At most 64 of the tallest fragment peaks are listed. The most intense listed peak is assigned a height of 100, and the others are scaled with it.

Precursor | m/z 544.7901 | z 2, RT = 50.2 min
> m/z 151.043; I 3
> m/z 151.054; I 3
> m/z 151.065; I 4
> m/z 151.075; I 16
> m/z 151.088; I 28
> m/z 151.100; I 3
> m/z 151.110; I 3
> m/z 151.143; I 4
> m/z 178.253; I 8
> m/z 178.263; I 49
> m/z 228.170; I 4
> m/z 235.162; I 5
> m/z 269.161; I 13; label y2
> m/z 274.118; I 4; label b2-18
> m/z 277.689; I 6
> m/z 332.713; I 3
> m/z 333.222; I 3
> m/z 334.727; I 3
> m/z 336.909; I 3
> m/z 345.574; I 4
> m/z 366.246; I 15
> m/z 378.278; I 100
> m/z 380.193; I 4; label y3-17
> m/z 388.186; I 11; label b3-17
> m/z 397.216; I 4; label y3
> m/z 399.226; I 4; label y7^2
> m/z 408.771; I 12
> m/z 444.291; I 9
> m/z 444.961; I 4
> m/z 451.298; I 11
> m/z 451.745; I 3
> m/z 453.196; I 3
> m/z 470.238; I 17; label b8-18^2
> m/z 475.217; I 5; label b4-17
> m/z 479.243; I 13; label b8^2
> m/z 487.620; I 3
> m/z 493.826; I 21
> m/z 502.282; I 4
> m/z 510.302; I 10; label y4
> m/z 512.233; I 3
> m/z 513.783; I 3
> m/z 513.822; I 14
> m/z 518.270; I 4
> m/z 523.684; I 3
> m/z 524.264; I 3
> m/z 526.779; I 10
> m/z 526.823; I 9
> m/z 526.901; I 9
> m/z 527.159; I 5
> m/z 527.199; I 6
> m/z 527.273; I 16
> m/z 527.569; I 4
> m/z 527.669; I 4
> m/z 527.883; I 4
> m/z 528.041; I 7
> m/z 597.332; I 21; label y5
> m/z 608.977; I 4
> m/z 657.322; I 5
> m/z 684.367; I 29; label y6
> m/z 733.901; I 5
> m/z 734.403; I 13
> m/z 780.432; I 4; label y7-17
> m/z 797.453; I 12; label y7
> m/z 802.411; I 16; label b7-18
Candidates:
- QYLSSIQHL: 99%
Calculated monoisotopic mass: 1087.5662 Da
Bond coverage: 7 of 8
Protein: Peroxisomal biogenesis factor 3 (PEX3, P56589)
Organism: Homo sapiens
Observed mass: 1087.566 Da

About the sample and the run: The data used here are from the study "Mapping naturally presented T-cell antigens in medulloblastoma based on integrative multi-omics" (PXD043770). The specimen is from Homo sapiens. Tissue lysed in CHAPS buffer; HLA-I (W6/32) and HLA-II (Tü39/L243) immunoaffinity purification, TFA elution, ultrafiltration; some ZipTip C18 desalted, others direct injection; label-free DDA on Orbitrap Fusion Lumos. Sample conditions: material: brain tumor tissue; clinical group: medulloblastoma; extract: HLA class I immunoprecipitation (W6/32). Enzyme: none (no digestion step). Instrument: Orbitrap Fusion Lumos, CID.